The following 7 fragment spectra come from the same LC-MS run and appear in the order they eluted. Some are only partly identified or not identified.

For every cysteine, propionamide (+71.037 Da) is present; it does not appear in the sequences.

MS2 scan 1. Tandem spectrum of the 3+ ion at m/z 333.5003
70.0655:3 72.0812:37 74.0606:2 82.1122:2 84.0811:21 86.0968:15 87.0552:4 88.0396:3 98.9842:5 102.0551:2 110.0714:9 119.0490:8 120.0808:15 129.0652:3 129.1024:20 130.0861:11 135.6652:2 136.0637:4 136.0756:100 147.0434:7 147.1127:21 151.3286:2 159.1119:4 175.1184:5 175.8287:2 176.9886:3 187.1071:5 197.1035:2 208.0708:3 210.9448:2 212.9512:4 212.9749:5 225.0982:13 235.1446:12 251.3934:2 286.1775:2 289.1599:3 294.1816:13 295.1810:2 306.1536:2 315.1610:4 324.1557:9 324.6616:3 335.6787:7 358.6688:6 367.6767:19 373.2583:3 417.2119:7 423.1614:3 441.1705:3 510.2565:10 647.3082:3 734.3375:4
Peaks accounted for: 136.08 imm(Y), 72.08 imm(V), 147.11 y1, 84.08 imm(K-NH3), 129.10 y1-H2O, 367.68 y6++, 120.08 imm(F), 294.18 y2, 225.10 internal SH, 235.14 a2, 130.09 y1-NH3, 510.26 y4, 324.16 y5++, 110.07 imm(H), 417.21 y7++, 358.67 y6-H2O++, 187.11 internal VS, 159.11 internal VS-CO, 315.16 y5-H2O++, 734.34 y6, 647.31 y5, 441.17 internal SHSE, 102.06 imm(E), 197.10 internal SH-CO, 74.06 y1++
Proposed peptide: YVSHSEFK with an M+2 precursor
Confidence in the match: near certain, 99%
PTMs: none
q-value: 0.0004
Source protein: Stalled ribosome sensor GCN1 (GCN1, A0A3Q1N191)
Position in protein: 266-273
Observed mass: 997.479 Da (M+2 peak)

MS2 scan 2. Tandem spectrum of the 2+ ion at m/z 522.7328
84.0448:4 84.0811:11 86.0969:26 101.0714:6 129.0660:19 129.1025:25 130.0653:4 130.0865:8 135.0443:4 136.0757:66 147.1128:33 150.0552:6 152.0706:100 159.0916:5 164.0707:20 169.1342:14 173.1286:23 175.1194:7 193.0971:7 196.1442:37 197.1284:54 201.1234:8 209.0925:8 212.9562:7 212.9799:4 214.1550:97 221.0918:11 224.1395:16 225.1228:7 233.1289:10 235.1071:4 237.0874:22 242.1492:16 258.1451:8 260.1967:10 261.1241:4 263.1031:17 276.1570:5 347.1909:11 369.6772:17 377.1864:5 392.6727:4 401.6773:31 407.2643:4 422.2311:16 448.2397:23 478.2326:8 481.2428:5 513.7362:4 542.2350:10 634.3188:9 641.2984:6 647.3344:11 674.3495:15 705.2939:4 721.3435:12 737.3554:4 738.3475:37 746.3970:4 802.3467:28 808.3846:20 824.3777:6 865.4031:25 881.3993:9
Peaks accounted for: -
Proposed peptide: unidentified
Observed mass: 1043.451 Da

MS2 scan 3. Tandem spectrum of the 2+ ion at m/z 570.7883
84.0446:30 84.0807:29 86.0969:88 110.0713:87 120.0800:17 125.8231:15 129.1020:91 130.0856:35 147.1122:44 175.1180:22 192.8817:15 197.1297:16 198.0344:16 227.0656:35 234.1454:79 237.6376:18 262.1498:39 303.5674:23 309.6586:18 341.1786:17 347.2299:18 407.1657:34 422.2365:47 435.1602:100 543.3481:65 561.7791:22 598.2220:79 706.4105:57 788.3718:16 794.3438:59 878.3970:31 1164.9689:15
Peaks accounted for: 435.16 b4, 129.10 y1-H2O, 86.10 imm(L/I), 110.07 imm(H), 598.22 b5, 234.15 y2, 543.35 y5, 794.34 b7, 706.41 y6, 422.24 y7++, 147.11 y1, 227.07 b2, 130.09 y1-NH3, 407.17 a4, 84.04 imm(E-H2O), 84.08 imm(K-NH3), 561.78 precursor-H2O++, 347.23 y3, 197.13 internal PV
Proposed peptide: EN(-nh3)AHYPVLSK
Confidence in the match: likely, 75%
Also possible: another sequence or form, long shot, 25%
Observed mass: 1139.562 Da

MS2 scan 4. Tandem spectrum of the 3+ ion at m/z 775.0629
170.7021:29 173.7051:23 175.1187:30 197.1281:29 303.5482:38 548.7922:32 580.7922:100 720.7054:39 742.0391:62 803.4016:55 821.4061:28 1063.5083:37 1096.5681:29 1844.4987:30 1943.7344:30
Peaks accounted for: 580.79 y11++, 803.40 y8, 1063.51 y10, 548.79 y11-CH4SO++, 197.13 b2, 821.41 b7
Proposed peptide: VPVDWSHVNKPPYPALGGNM(ox)K with an M+1 precursor
Confidence in the match: very likely, 85%
Also possible: another sequence or form, long shot, 15%
PTMs: oxidation on M20
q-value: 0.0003
Source protein: Plastin-1 (PLS1, A6H742)
Position in protein: 437-457
Observed mass: 2322.167 Da (M+1 peak)

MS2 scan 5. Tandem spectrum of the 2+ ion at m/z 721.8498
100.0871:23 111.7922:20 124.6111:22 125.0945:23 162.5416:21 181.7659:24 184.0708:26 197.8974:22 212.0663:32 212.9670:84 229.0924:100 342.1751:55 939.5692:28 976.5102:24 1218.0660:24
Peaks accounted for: 229.09 b2, 342.18 b3, 212.07 b2-NH3
Proposed peptide: NNLSASM(ox)FDLSVK with an M+1 precursor
Confidence in the match: long shot, 25%
Also possible: another sequence or form, likely, 75%
Observed mass: 1441.685 Da (M+1 peak)

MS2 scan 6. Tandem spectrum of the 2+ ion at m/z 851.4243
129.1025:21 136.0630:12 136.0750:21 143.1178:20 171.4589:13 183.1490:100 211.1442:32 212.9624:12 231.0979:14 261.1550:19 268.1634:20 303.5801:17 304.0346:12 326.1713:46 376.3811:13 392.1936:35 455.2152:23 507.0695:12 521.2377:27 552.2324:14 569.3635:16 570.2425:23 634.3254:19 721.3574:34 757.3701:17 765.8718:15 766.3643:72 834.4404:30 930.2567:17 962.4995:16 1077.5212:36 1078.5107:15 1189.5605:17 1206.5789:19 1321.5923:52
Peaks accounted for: 183.15 internal LP-CO, 766.36 y13++, 1321.59 y11, 326.17 internal PID, 1077.52 y9, 392.19 y3, 721.36 y6, 211.14 internal LP, 834.44 y7, 521.24 y4, 455.22 internal PIDE, 570.24 internal PIDEN(deam), 129.10 y1-H2O, 268.16 b3, 143.12 a2, 1206.58 y10, 261.16 y2, 634.33 y5, 757.37 y13-H2O++, 1189.56 y10-NH3, 962.50 y8
Proposed peptide: GLPIDEN(deam)QLSLEMNK
Confidence in the match: very likely, 95%
PTMs: deamidation on N7
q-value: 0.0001
Source protein: Neprilysin (MME, E1BPL8)
Position in protein: 261-275
Observed mass: 1700.834 Da

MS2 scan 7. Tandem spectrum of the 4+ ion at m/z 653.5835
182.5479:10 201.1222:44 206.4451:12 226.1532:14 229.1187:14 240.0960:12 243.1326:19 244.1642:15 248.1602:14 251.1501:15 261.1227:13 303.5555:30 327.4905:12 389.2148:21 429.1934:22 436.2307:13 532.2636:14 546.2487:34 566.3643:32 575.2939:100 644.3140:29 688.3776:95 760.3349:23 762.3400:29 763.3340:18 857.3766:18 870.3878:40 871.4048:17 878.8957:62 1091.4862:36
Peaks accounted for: 575.29 y4, 688.38 y5, 201.12 internal TV, 1091.49 b10, 546.25 b10++, 644.31 b12-H2O++, 760.33 b7, 429.19 b4, 389.21 y3, 261.12 internal YP, 436.23 y7-NH3++
Proposed peptide: FGSHYPAPYAITVFGNSIIWVDR with an M+1 precursor
Confidence in the match: very likely, 85%
Also possible: another sequence or form, long shot, 15%
PTMs: none
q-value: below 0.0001
Source protein: Low-density lipoprotein receptor-related protein 2 (LRP2, F1N6H1)
Position in protein: 2269-2291
Observed mass: 2610.305 Da (M+1 peak)

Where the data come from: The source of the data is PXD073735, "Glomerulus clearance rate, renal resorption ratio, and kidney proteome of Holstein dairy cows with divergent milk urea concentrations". Sample species: Bos taurus. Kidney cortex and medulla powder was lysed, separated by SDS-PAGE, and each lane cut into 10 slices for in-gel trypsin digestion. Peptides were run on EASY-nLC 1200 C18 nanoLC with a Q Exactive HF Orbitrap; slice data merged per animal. Sample conditions: strain: German Holstein; material: kidney cortex and medulla; medium: total mixed ration, 15% crude protein. The digestion used trypsin. Acquisition instrument: Q Exactive HF.